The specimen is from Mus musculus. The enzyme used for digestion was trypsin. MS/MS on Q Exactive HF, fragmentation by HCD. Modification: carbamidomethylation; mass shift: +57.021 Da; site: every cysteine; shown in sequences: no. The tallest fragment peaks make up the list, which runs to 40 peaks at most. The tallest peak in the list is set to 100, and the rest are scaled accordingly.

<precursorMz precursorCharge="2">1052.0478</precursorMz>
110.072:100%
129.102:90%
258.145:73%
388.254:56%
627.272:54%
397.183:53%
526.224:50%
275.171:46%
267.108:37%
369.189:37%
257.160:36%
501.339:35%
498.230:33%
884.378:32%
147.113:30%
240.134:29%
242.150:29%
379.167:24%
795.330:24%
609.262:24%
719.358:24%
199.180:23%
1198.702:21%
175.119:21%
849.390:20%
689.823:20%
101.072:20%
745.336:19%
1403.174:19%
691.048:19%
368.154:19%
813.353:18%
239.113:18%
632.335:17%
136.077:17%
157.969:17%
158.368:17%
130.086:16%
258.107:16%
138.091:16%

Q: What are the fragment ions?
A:
- y1 +K, 147.113
- y2 +Q, 275.171
- y3 +L, 388.254
- y4 +L, 501.339
- b4, 397.183
- b5 +E, 526.224
- b6 +T, 627.272
- b7 +W, 813.353
- b13++, 745.336
- y1-H2O, 129.102
- y1-NH3, 130.086
- y2-H2O, 257.160
- y2-NH3, 258.145
- b6-H2O, 609.262
- a4, 369.189
- a5, 498.230
- internal-TH, 239.113
- internal-QI, 242.150
- internal-EQ, 258.107
- internal-HE, 267.108
- internal-THE, 368.154
- imm. Q, 101.072
- imm. H, 110.072
- imm. Y, 136.077

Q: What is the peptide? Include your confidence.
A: ASTHETWAYGKEQILLQK (prob. 99%)

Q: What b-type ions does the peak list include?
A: b4, b5, b6, b7 and b13.

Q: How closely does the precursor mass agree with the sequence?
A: The calculated m/z equals 1052.0471; accordingly, the error equals +0.7 ppm.

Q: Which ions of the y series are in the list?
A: y1, y2, y3 and y4.

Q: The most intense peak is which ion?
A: m/z 110.072 = imm. H; the immonium ion of histidine.